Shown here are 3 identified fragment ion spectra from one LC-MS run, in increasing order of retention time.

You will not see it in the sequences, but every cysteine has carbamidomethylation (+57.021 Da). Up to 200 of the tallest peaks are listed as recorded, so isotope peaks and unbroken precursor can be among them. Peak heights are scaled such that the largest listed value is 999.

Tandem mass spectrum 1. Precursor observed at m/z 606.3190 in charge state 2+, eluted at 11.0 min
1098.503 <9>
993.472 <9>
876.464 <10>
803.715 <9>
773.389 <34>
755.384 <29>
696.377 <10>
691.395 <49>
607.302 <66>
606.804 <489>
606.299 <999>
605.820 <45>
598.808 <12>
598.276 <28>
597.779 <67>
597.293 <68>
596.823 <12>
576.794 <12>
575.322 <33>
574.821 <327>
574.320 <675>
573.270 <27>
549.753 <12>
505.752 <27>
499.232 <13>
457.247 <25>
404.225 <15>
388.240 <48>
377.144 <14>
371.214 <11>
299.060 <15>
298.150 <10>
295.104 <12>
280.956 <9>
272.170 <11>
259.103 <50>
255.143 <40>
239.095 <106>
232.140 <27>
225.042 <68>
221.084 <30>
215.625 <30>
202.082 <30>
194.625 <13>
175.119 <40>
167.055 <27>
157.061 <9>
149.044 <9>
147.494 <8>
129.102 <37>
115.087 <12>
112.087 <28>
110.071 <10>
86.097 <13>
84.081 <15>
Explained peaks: 175.119 [y1+ +R], 272.170 [y2+ +P], 755.384 [y7+], 457.247 [b5+], 696.377 [b8+ +PAA], 255.143 [y2-NH3+], 499.232 [y4-NH3+], 876.464 [b10-CH4SO+], 115.087 [a2+], 574.320 [p-CH4SO++], 112.087 [imm(R-NH3)], 574.821 [p-CH4SO++ M+1], 575.322 [p-CH4SO++ M+2]
Best hit: AATGRPAAPM(ox)PR, high, 90%
Formula: C50H86N18O15S | Precursor mass error: -0.5 ppm

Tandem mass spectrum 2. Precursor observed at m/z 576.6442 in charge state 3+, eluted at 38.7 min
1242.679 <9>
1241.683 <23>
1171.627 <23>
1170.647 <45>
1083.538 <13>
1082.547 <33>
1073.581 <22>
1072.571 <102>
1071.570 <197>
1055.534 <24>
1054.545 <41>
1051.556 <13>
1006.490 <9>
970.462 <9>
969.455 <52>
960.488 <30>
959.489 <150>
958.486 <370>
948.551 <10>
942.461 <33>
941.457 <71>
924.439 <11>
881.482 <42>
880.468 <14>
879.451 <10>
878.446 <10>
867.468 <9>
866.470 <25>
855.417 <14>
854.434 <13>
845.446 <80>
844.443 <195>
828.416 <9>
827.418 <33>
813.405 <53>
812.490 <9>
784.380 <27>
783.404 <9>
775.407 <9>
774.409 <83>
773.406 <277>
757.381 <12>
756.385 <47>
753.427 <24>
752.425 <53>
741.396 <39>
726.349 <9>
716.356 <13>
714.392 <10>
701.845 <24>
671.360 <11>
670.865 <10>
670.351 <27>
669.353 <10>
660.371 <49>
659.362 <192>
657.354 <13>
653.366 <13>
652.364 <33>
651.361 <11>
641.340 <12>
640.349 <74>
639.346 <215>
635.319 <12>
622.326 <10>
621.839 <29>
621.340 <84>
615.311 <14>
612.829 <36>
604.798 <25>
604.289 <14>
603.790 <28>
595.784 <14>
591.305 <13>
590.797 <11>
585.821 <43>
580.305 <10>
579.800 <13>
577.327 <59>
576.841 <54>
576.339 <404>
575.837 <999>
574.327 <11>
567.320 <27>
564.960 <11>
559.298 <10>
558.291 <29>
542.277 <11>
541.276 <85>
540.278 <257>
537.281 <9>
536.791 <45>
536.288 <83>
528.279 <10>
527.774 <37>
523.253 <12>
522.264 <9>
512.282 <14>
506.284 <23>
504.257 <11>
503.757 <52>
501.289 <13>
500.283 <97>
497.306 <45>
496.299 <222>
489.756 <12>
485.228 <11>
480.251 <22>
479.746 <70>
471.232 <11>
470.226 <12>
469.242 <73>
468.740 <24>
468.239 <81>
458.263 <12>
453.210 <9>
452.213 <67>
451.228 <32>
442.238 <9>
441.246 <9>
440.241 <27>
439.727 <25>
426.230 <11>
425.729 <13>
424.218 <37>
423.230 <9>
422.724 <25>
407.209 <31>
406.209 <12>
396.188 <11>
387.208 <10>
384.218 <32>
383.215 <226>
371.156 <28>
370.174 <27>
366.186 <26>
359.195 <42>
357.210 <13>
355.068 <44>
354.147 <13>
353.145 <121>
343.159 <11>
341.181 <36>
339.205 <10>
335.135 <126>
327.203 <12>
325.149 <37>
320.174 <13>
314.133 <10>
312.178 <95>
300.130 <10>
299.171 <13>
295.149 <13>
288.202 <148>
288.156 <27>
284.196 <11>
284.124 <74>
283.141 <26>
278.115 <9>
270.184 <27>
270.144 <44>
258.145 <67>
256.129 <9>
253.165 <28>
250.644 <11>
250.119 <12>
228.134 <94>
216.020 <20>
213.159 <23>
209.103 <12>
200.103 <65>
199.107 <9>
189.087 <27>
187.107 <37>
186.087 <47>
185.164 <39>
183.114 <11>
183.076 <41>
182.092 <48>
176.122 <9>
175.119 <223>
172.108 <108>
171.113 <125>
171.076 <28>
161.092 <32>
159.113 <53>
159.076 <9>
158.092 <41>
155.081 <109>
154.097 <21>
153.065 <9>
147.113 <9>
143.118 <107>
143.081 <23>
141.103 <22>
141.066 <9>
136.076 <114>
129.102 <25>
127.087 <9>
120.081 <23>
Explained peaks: 175.119 [y1+ +R], 312.178 [y2+ +H], 383.215 [y3+ +A], 496.299 [y4+ +I], 659.362 [y5+ +Y], 773.406 [y6+ +N], 387.208 [y6++], 844.443 [y7+ +A], 422.724 [y7++], 958.486 [y8+ +N], 479.746 [y8++], 1071.570 [y9+ +L], 536.288 [y9++], 1170.647 [y10+ +V], 585.821 [y10++], 1241.683 [y11+ +A], 621.340 [y11++], 714.392 [y13++ +SV], 200.103 [b2+ +QA], 558.291 [b6+], 657.354 [b7+ +V], 158.092 [y1-NH3+], 295.149 [y2-NH3+], 366.186 [y3-NH3+], 756.385 [y6-NH3+], 827.418 [y7-NH3+], 941.457 [y8-NH3+], 1054.545 [y9-NH3+], 527.774 [y9-NH3++], 612.829 [y11-NH3++], 182.092 [b2-H2O+], 183.076 [b2-NH3+], 283.141 [b3-H2O+], 284.124 [b3-NH3+], 370.174 [b4-H2O+], 371.156 [b4-NH3+], 470.226 [b5-NH3+], 540.278 [b6-H2O+], 639.346 [b7-H2O+], 752.425 [b8-H2O+], 866.470 [b9-H2O+], 1051.556 [b11-H2O+], 172.108 [a2+], 143.118 [int VA-CO], 159.113 [int SV-CO], 161.092 [int TS-CO], 171.076 [int TS-H2O], 171.113 [int VA], 185.164 [int VL-CO], 186.087 [int NA], 187.107 [int SV], 189.087 [int TS], 209.103 [int AH], 213.159 [int VL], 228.134 [int LN], 250.119 [int NY-CO], 258.145 [int SVA], 270.144 [int TSV-H2O], 278.115 [int NY], 284.196 [int AVL], 288.156 [int TSV], 299.171 [int LNA], 300.130 [int NAN], 327.203 [int VLN], 357.210 [int SVAV], 359.195 [int ATSV], 136.076 [imm(Y)], 176.122 [y1+ M+1], 384.218 [y3+ M+1], 480.251 [y8++ M+1], 497.306 [y4+ M+1], 528.279 [y9-NH3++ M+1], 536.791 [y9++ M+1], 559.298 [b6+ M+1], 621.839 [y11++ M+1], 640.349 [b7-H2O+ M+1], 660.371 [y5+ M+1], 753.427 [b8-H2O+ M+1], 757.381 [y6-NH3+ M+1], 774.409 [y6+ M+1], 775.407 [y6+ M+2], 828.416 [y7-NH3+ M+1], 845.446 [y7+ M+1], 867.468 [b9-H2O+ M+1], 942.461 [y8-NH3+ M+1], 959.489 [y8+ M+1], 960.488 [y8+ M+2], 1072.571 [y9+ M+1], 1073.581 [y9+ M+2], 1242.679 [y11+ M+1]
Best hit: QATSVAVLNANYIAHR, very high, 99%
Formula: C75H122N24O23 | Precursor mass error: -0.4 ppm

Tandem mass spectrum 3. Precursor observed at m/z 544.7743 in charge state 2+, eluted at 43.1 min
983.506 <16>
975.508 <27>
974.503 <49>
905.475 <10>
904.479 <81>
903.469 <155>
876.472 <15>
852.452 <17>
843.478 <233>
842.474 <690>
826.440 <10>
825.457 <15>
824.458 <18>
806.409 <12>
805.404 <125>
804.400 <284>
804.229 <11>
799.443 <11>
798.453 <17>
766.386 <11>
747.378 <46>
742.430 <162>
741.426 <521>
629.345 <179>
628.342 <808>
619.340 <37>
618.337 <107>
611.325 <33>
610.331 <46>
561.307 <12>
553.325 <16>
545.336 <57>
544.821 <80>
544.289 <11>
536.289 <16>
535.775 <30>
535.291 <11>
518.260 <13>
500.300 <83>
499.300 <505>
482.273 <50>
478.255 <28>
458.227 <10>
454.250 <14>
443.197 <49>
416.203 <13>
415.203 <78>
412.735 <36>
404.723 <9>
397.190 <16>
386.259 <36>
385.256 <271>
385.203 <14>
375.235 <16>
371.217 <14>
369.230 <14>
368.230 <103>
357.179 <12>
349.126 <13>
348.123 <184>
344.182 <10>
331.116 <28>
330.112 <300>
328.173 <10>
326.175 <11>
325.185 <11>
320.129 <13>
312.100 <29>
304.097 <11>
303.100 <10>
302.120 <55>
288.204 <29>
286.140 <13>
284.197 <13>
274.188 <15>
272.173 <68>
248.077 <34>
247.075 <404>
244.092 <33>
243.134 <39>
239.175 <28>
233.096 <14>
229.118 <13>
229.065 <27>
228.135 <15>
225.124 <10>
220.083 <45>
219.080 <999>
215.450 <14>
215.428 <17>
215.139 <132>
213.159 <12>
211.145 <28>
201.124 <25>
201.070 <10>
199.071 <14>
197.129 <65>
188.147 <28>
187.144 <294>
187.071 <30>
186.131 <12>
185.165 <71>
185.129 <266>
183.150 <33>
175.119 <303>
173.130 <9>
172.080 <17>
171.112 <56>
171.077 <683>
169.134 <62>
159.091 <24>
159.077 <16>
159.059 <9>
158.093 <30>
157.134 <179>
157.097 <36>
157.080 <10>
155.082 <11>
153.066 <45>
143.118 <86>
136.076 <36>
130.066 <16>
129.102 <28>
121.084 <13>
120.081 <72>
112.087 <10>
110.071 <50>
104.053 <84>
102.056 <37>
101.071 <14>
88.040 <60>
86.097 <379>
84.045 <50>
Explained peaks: 175.119 [y1+ +R], 288.204 [y2+ +I], 385.256 [y3+ +P], 499.300 [y4+ +N], 628.342 [y5+ +E], 741.426 [y6+ +L], 371.217 [y6++], 842.474 [y7+ +T], 247.075 [b2+ +DM], 348.123 [b3+ +T], 158.093 [y1-NH3+], 368.230 [y3-NH3+], 482.273 [y4-NH3+], 610.331 [y5-H2O+], 824.458 [y7-H2O+], 412.735 [y7-H2O++], 478.255 [y8-H2O++], 229.065 [b2-H2O+], 330.112 [b3-H2O+], 443.197 [b4-H2O+], 88.040 [a1+], 219.080 [a2+], 320.129 [a3+], 535.775 [p-H2O++], 183.150 [int PI-CO], 187.144 [int TL-CO], 197.129 [int TL-H2O], 211.145 [int PI], 215.139 [int TL], 225.124 [int LE-H2O], 233.096 [int MT], 243.134 [int LE], 244.092 [int EN], 325.185 [int NPI], 344.182 [int TLE], 357.179 [int LEN], 458.227 [int TLEN], 84.045 [imm(E-H2O)], 86.097 [imm(L/I)], 102.056 [imm(E)], 104.053 [imm(M)], 112.087 [imm(R-NH3)], 188.147 [int TL-CO M+1], 220.083 [a2+ M+1], 248.077 [b2+ M+1], 331.116 [b3-H2O+ M+1], 349.126 [b3+ M+1], 369.230 [y3-NH3+ M+1], 386.259 [y3+ M+1], 500.300 [y4+ M+1], 629.345 [y5+ M+1], 742.430 [y6+ M+1], 825.457 [y7-H2O+ M+1], 843.478 [y7+ M+1]
Best hit: DMTLENPIR, very high, 99%
Formula: C45H77N13O16S | Precursor mass error: +0.8 ppm

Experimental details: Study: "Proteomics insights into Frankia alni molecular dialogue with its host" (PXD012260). Organism(s): Frankia alni ACN14a. Sample details: strain: ACN14a. Proteins were proteolysed with trypsin. MS/MS acquired on Q Exactive.